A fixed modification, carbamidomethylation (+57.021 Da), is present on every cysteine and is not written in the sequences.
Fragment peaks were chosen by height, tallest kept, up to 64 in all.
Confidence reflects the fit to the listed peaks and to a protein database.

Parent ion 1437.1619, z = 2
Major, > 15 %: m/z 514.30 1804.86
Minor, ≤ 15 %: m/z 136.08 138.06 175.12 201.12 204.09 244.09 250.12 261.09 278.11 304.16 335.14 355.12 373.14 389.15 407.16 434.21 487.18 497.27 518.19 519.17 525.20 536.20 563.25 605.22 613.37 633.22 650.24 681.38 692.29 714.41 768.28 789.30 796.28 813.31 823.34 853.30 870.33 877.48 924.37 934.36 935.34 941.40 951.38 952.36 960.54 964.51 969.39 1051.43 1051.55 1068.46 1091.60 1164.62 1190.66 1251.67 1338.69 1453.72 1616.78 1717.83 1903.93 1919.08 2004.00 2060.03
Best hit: YNEENYGVVSTYDSSLSSYTVPLER with an M+1 precursor
Probability correct: 0.90
Modifications: none
Elemental formula: C126H186N30O47
Species: Homo sapiens
Neutral mass: 2872.309 Da (M+1 peak)
Peak identities:
- Imm-Y, 136.08
- y1, 175.12
- internal SL, 201.12
- internal NE, 244.09
- a2, 250.12
- b2-NH3, 261.09
- b2, 278.11
- y2, 304.16
- internal NYG, 335.14
- internal NEE-H2O, 355.12
- internal NEE, 373.14
- b3-H2O, 389.15
- b3, 407.16
- internal NYGV, 434.21
- internal NEEN, 487.18
- y4-NH3, 497.27
- y4, 514.30
- b4-H2O, 518.19
- b4-NH3, 519.17
- b4, 536.20
- y5, 613.37
- b5-NH3, 633.22
- b5, 650.24
- y6, 714.41
- b6-NH3, 796.28
- b6, 813.31
- b7-NH3, 853.30
- b7, 870.33
- y7, 877.48
- a8, 941.40
- b8-H2O, 951.38
- b8-NH3, 952.36
- y8, 964.51
- b8, 969.39
- b9-NH3, 1051.43
- y9, 1051.55
- b9, 1068.46
- y10, 1164.62
- y11, 1251.67
- y12, 1338.69
- y13, 1453.72
- y14, 1616.78
- y15, 1717.83
- y16, 1804.86
- y17, 1903.93
- y19, 2060.03

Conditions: The sample comes from Homo sapiens. The sample: material: kidney tissue; method: LC-MS/MS, Q Exactive HF. Protease: trypsin. Method used for fragmentation: HCD.